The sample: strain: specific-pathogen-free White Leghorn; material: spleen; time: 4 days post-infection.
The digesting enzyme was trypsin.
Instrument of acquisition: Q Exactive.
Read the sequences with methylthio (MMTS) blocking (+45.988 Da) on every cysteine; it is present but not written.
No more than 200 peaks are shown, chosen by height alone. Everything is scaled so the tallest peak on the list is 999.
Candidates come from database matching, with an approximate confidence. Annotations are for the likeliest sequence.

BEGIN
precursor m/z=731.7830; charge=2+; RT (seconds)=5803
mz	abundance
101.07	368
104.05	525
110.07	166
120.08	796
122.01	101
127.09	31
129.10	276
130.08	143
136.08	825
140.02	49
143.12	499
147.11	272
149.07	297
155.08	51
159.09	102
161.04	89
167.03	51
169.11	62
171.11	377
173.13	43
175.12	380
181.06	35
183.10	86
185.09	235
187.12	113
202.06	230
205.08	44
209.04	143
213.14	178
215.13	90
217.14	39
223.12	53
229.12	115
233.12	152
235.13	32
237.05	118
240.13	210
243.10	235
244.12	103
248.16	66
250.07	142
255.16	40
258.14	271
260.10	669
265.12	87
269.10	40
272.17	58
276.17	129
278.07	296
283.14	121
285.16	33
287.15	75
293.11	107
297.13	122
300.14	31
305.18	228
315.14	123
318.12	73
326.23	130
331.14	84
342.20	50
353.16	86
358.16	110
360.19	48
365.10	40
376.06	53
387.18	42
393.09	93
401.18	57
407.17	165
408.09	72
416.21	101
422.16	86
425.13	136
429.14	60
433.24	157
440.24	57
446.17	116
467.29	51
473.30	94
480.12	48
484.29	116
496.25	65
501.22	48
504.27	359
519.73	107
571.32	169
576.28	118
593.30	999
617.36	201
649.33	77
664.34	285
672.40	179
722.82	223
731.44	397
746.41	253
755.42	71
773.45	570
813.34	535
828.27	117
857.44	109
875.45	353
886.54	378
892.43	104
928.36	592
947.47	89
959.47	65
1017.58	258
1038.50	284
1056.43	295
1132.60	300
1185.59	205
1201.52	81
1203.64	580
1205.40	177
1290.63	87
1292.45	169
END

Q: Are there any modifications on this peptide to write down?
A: No modifications to list.

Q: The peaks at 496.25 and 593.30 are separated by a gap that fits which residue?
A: The spacing of 97.05 matches proline (P), whose residue mass is 97.05.

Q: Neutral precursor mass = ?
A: Subtract 1.00728 from the m/z and multiply the result by 2: 1461.551 Da.

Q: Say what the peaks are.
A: 175.12 y1 +R, 276.17 y2 +T, 496.25 y4 +GY, 593.30 y5 +P, 664.34 y6 +A, 813.34 y7 +C, 928.36 y8 +D, 1056.43 y9 +Q, 1292.45 y11 +SC, 171.11 b2 +GL, 576.28 y5-NH3, 240.13 b3-H2O, 143.12 a2, 365.10 int(SCQ), 393.09 int(CQD), 480.12 int(SCQD), 136.08 imm Y

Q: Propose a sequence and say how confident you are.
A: GLSCQDCAPGYTR
Confidence in the match: 0.99
Runners-up: n/a
Further peaks fit a co-eluting peptide: QCFYEEIAQGTK, charge 2, m/z 731.82; its peaks: 248.16 y2, 305.18 y3, 425.13 b3, 433.24 y4, 504.27 y5, 617.36 y6, 746.41 y7, 875.45 y8